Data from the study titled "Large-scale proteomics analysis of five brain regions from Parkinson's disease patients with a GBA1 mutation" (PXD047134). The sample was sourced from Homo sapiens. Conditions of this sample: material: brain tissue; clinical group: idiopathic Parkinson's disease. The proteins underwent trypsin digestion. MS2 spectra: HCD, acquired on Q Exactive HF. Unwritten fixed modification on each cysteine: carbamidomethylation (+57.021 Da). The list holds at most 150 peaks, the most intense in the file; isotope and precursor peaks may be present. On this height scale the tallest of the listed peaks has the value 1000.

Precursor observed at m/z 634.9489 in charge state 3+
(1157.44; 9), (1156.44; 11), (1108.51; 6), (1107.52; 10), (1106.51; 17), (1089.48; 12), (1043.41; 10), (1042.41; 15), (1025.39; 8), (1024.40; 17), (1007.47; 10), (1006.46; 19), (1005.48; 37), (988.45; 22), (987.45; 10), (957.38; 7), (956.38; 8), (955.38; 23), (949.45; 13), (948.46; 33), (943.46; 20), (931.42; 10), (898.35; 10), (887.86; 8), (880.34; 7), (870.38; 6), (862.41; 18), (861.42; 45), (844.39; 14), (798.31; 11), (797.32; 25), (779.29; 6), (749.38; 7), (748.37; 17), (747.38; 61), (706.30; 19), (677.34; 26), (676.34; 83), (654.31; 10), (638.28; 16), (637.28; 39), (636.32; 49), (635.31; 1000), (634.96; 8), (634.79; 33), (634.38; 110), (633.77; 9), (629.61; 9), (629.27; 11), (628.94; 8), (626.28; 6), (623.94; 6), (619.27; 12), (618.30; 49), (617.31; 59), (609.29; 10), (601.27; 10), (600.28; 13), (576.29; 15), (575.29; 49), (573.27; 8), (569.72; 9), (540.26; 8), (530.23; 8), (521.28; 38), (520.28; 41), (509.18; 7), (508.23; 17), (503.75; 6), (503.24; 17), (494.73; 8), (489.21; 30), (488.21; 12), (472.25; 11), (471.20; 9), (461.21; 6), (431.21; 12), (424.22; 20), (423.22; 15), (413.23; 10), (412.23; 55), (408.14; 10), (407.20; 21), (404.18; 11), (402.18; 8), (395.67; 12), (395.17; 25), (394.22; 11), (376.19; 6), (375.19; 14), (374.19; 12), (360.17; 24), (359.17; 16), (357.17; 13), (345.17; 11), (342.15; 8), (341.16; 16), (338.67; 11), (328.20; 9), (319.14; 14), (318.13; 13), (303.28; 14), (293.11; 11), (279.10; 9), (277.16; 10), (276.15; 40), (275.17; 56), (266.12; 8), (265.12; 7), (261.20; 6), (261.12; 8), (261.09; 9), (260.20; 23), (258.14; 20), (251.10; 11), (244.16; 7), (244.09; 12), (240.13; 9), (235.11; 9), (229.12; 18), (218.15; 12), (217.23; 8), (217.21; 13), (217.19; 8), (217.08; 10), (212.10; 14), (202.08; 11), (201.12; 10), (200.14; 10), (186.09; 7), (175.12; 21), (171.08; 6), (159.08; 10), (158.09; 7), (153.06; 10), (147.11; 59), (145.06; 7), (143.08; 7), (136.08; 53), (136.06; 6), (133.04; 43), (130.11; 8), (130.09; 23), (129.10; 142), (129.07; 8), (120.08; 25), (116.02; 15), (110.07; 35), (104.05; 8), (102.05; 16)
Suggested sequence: KTDYECTGSNATYHGAK
Match confidence: 0.99
Other contenders: none
Modifications: only the fixed ones | Formula: C79H119N23O30S | Precursor mass error: +1.8 ppm | Matched intensity: 40% | Cleavages seen: 15 of 16 | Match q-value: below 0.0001 | Protein match: Catenin delta-2 (CTNND2, Q9UQB3) | Taxon: Homo sapiens | Precursor neutral mass: 1901.825 Da | Order not fixed by the main ion series: T2-D3
Annotation: immonium E 102.05, immonium H 110.07, GA internal 129.07, y1-H2O 129.10, y1-NH3 130.09, y1-H2O M+1 130.11, immonium C(cam) 133.04, immonium Y 136.08, GS internal 145.06, y1 147.11, NA-CO internal 158.09, TG internal 159.08, NA internal 186.09, y2-H2O 200.14, y2-NH3 201.12, SN internal 202.08, TD internal 217.08, y2 218.15, DY-CO internal 251.10, y3-NH3 258.14, TY internal 265.12, HGA internal 266.12, y3 275.17, DY internal 279.10, YE internal 293.11, b5++ 319.14, y6++ 338.67, b3 345.17, y7++ 374.19, y4-H2O 394.22, TYH internal 402.18, DYE internal 408.14, y4 412.23, y4 M+1 413.23, y8++ 431.21, y10-NH3++ 494.73, y10++ 503.24, y10++ M+1 503.75, b4 508.23, b10-H2O++ 569.72, y5 575.29, a5 609.29, b5-H2O 619.27, p-H2O+++ 628.94, p-NH3+++ 629.27, p-NH3+++ M+1 629.61, b5 637.28, b5 M+1 638.28, y6 676.34, y6 M+1 677.34, y7 747.38, b6-H2O 779.29, b6 797.32, y8-NH3 844.39, y8 861.42, b7-H2O 880.34, y16++ 887.86, b7 898.35, y9-NH3 931.42, y9 948.46, b8 955.38, b8 M+1 956.38, b8 M+2 957.38, y10-H2O 987.45, y10-NH3 988.45, y10 1005.48, b9-H2O 1024.40, b9-H2O M+1 1025.39, b9 1042.41, b9 M+1 1043.41, y11-NH3 1089.48, y11 1106.51, y11 M+1 1107.52, y11 M+2 1108.51, b10 1156.44, b10 M+1 1157.44